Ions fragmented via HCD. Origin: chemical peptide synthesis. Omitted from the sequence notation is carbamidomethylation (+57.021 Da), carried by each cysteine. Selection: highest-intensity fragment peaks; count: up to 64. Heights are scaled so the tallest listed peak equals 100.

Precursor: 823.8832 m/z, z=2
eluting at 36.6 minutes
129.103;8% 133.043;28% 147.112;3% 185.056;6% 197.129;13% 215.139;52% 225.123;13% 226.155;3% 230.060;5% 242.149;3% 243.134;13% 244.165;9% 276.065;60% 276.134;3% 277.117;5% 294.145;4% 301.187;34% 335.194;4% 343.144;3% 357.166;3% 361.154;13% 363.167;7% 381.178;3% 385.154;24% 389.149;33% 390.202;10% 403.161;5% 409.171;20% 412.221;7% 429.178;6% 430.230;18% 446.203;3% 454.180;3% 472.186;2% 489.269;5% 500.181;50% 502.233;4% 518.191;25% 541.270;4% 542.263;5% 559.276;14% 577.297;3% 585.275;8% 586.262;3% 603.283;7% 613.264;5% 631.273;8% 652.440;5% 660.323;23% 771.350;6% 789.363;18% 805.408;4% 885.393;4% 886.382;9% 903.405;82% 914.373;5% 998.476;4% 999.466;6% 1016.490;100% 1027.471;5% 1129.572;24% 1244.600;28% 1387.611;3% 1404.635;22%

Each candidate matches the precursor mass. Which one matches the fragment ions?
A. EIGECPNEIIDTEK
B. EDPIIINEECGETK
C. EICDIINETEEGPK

The peptide is EICDIINETEEGPK (C).

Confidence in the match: 99%
Ions assigned: y1-H2O+ 129.103, imm(C(cam)) 133.043, y1+ 147.112, a2+ 215.139, b2-H2O+ 225.123, y2-H2O+ 226.155, b2+ 243.134, y2+ 244.165, int(CD) 276.065, y3+ 301.187, b3-H2O+ 385.154, int(ICD) 389.149, b3+ 403.161, y4-H2O+ 412.221, y4+ 430.230, b4-H2O+ 500.181, int(ICDI) 502.233, b4+ 518.191, y5+ 559.276, a5+ 603.283, b5-H2O+ 613.264, b5+ 631.273, y6+ 660.323, y7-H2O+ 771.350, y7+ 789.363, y8-H2O+ 885.393, y8-NH3+ 886.382, y8+ 903.405, y9-H2O+ 998.476, y9-NH3+ 999.466, y9+ 1016.490, y10+ 1129.572, y11+ 1244.600, y12-NH3+ 1387.611, y12+ 1404.635